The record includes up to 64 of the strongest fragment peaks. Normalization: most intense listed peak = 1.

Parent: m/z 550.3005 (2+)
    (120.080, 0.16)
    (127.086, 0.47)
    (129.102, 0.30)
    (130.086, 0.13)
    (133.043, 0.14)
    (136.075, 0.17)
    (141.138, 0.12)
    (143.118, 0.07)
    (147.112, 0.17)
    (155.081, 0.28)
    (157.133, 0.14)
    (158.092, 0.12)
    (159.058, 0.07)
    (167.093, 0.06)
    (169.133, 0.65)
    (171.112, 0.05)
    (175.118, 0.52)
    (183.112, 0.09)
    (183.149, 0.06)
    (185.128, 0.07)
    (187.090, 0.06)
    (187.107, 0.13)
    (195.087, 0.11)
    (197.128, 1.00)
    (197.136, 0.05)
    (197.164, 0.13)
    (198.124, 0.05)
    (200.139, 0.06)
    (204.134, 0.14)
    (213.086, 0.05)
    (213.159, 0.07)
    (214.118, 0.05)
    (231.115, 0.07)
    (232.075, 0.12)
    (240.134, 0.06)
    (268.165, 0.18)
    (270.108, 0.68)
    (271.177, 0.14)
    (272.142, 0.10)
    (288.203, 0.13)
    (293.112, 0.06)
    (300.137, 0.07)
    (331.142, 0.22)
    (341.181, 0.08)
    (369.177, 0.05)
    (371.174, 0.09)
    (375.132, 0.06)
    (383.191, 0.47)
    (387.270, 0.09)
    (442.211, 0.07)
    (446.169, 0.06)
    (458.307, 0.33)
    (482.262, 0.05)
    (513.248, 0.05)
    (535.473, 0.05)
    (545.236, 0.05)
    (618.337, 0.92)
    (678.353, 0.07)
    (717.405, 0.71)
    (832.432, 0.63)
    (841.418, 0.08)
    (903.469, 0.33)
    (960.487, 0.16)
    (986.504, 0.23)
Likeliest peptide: [Delta:H(2)C(2)]-LGADVC[Carbamidomethyl]AVLR
Est. probability: 0.90
PTMs: an acetaldehyde adduct on the N-terminus and carbamidomethylation on C6 | Mass error: +0.8 ppm | Explained intensity: 59% | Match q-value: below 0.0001 | Species: Homo sapiens | Neutral mass: 1098.586 Da | Order not shown by the fragments: none
What each peak is:
- 197.128: b2
- 618.337: y5
- 717.405: y6
- 169.133: a2
- 832.432: y7
- 175.118: y1
- 383.191: b4
- 458.307: y4
- 903.469: y8
- 331.142: VC[Carbamidomethyl]A internal
- 268.165: b3
- 960.487: y9
- 133.043: immonium C(cam)
- 271.177: y2-NH3
- 288.203: y2
- 232.075: C[Carbamidomethyl]A internal
- 158.092: y1-NH3
- 387.270: y3
- 213.159: VL internal
- 143.118: AV-CO internal
- 446.169: ADVC[Carbamidomethyl] internal
- 375.132: DVC[Carbamidomethyl] internal
- 171.112: AV internal
- 482.262: b5

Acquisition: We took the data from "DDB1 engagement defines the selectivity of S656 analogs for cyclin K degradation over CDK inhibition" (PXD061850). The sample is from Homo sapiens. The study characterises S656, a molecular glue degrader that drives CRL4-dependent degradation of cyclin K, found in a phenotypic screen of primary acute myeloid leukemia specimens. Whole-proteome mass spectrometry compared OCI-AML5 cells treated for 5 hours with 8 µM S656 or DMSO vehicle in biological triplicate. The protease used was trypsin. Instrument: Q Exactive HF, HCD.